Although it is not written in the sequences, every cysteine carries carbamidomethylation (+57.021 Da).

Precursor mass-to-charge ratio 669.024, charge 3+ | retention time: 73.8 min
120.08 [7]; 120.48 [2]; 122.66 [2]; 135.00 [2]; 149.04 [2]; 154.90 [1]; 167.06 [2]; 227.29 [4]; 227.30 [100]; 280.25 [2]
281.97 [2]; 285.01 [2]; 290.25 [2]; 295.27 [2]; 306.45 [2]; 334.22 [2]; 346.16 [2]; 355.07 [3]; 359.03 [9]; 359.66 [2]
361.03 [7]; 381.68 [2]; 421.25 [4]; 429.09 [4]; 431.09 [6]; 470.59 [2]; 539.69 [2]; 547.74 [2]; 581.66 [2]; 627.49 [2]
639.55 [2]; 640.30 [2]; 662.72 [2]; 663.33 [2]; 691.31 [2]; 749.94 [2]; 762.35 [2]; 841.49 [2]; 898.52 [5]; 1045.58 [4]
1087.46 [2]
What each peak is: y7 = 841.49 | y7(2+) = 421.25 | y8 = 898.52 | y9 = 1045.58 | b6 = 691.31 | b7 = 762.35 | immonium F = 120.08
Match: M[Oxidation]TNTNLAVVFGPNLLWAK
ID confidence: 90%
Modifications: oxidation on M1; Chemical formula: C92H145N23O25S; Theoretical neutral mass: 2004.0503 Da; Bonds covered: 5 of 17; Protein match: Rho GTPase-activating protein 1 (ARHGAP1, Q07960); Organism: Homo sapiens

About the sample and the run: Organism: Homo sapiens. The digestion used trypsin. Fragmentation: HCD; instrument: Orbitrap Exploris 480.